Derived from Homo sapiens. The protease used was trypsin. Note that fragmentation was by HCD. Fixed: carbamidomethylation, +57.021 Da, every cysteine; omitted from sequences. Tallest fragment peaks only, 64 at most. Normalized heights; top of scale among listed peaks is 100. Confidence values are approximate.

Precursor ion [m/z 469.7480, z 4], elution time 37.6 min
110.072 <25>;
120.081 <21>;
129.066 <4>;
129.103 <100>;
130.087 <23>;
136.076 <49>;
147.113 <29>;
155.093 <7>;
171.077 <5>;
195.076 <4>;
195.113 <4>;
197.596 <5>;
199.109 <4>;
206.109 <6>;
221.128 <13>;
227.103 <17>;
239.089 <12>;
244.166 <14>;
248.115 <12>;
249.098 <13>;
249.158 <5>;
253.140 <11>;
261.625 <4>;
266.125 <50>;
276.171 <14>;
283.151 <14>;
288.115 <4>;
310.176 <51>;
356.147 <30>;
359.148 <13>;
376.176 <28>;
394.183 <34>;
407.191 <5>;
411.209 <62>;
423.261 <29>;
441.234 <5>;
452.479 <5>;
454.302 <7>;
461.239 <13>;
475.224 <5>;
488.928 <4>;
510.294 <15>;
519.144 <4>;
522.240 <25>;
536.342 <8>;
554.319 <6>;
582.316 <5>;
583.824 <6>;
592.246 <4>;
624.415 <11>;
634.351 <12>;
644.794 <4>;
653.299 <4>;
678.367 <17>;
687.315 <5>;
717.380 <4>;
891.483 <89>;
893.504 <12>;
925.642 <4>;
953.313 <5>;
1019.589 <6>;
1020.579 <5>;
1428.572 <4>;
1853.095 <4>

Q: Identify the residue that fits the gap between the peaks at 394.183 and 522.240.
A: A residue mass of 128.059, that of glutamine (Q), matches the observed gap of 128.057.

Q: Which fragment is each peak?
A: y1 +K 147.113 | y2 +Y 310.176 | y3 +L 423.261 | y4 +I 536.342 | y7 +PEE 891.483 | y8^2 +K 510.294 | y9^2 +F 583.824 | y10^2 +T 634.351 | b2 +HQ 266.125 | b3 +Q 394.183 | b3^2 197.596 | b4 +Q 522.240 | b4^2 261.625 | y1-H2O 129.103 | y1-NH3 130.087 | b2-H2O 248.115 | b2-NH3 249.098 | b3-H2O 376.176 | b5-NH3 592.246 | PE-CO internal 199.109 | PE internal 227.103 | FK internal 276.171 | PEE internal 356.147 | PEEIL internal 582.316 | imm H 110.072 | imm F 120.081 | imm Y 136.076

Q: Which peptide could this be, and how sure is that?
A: HQQQSTFKPEEILYK
Chance of being right: 0.99

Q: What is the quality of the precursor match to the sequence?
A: That is an error of +5.4 ppm, since the calculated m/z is 469.7454.

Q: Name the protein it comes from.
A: SET domain-containing protein 9 (SETD9, Q8NE22), residues 104 to 118.

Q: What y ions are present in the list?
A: y1, y2, y3, y4, y7, y8, y9 and y10.